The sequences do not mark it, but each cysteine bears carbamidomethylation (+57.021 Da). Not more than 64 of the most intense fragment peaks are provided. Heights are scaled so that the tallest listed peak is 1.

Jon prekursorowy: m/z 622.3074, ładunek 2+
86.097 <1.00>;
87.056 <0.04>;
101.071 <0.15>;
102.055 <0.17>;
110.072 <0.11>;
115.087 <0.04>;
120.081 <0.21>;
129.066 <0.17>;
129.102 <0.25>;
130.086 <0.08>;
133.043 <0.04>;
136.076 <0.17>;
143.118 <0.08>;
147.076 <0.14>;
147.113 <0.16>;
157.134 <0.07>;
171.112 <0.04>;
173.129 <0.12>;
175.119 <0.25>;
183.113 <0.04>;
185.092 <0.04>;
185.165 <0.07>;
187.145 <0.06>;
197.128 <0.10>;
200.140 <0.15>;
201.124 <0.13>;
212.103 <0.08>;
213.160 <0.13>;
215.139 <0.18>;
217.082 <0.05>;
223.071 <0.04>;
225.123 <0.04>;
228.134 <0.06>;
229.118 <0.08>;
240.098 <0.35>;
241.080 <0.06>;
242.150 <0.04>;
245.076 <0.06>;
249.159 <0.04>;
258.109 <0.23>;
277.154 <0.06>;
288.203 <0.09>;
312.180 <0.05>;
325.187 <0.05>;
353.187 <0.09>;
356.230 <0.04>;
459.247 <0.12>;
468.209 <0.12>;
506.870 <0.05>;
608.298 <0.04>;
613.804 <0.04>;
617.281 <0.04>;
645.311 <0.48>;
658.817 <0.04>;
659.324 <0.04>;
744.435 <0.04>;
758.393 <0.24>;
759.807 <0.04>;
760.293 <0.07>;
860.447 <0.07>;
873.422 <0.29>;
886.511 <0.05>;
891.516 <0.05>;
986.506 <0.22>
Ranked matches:
1) EQLDIGEFHR, high
Mods: none | Explained intensity: 57%
Fragment ions: immonium L/I 86.097, immonium Q 101.071, a1 102.055, immonium H 110.072, immonium F 120.081, IG-CO internal 143.118, IG internal 171.112, y1 175.119, LD-CO internal 201.124, LD internal 229.118, b2-H2O 240.098, b2-NH3 241.080, QL internal 242.150, b2 258.109, y2 312.180, y3 459.247, b4-H2O 468.209, y5 645.311, y6 758.393, y7 873.422, y8 986.506

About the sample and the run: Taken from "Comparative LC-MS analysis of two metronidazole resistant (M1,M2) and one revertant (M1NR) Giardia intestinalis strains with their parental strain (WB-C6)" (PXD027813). The sample was taken from Giardia lamblia ATCC 50803. Sample details: material: trophozoite cells; medium: TYI-S-33; strain: WB-C6; genotype: parental, metronidazole sensitive. The enzyme used for digestion was trypsin. MS instrument: Q Exactive Plus | fragmentation: HCD.